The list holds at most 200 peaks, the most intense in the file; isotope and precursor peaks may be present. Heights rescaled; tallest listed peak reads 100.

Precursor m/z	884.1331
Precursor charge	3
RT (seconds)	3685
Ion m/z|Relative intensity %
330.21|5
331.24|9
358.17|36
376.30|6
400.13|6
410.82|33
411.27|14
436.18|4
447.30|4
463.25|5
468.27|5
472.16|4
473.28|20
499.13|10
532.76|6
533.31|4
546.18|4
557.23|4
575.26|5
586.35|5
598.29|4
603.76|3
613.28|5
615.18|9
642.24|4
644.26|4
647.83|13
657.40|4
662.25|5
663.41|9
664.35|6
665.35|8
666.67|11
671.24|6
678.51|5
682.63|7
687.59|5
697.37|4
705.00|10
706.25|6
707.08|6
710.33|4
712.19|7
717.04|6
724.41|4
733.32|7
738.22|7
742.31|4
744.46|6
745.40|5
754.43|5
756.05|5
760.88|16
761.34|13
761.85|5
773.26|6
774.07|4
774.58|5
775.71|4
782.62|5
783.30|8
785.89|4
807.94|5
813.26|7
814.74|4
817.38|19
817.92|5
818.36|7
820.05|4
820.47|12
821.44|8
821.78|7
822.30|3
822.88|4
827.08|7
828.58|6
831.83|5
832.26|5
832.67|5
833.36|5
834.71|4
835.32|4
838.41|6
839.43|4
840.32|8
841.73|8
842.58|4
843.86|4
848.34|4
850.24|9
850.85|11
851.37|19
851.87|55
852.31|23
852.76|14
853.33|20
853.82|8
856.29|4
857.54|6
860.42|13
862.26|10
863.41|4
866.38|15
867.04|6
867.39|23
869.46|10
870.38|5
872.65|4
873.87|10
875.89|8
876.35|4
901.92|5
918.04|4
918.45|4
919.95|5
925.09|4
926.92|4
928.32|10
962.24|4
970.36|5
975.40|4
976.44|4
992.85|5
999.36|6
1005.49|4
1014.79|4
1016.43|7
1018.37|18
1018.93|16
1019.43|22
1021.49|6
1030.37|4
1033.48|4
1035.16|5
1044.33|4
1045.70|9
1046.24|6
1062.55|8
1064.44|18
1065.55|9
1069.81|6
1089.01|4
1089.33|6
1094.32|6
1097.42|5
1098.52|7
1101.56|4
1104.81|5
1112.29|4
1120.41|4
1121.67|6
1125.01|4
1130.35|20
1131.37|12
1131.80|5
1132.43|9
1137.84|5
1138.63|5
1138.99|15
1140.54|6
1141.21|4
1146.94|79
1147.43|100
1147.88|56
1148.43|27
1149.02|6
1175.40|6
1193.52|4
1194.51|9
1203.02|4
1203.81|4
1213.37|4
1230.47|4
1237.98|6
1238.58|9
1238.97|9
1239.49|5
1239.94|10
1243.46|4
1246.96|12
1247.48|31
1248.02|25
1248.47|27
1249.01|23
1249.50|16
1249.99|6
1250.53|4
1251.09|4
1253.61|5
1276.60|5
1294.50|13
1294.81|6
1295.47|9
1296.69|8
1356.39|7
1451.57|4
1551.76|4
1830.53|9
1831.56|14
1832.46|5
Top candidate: [TMT6plex]-QPC[Carbamidomethyl]PSESDIITEEDK[TMT6plex]SK[TMT6plex], probability 99%
Modifications: a TMT 6/10/11-plex tag on the N-terminus, carbamidomethylation on C3, a TMT 6/10/11-plex tag on K15 and a TMT 6/10/11-plex tag on K17; Chemical formula: C104[13C]12H191N24[15N]3O40S; Calculated mass: 2649.3776 Da; Intensity explained: 20%; Bonds covered: 12 of 16; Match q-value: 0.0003; Protein match: PC4 and SFRS1-interacting protein (PSIP1, O75475); Measured neutral mass: 2649.377 Da
Peak labels: 376.30 (y1); 463.25 (y2); 820.47 (y3); 410.82 (y3++); 1064.44 (y5); 1193.52 (y6); 1294.50 (y7); 647.83 (y7++); 760.88 (y9++); 862.26 (y11++); 1018.37 (y14++); 1147.43 (y16++); 358.17 (b1); 615.18 (b3); 712.19 (b4); 928.32 (b6); 1130.35 (b8); 1243.46 (b9); 1830.53 (b14); 821.44 (y3 iso1); 1065.55 (y5 iso1); 1131.37 (b8 iso1)

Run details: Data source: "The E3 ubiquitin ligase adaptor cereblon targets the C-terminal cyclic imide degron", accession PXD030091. The study's record names Homo sapiens and Bos taurus. The sample: strain: HEK293T; material: cells. Digest: trypsin. MS/MS on Orbitrap Fusion Lumos, fragmentation by CID. Fragment tolerance: 0.5 m/z.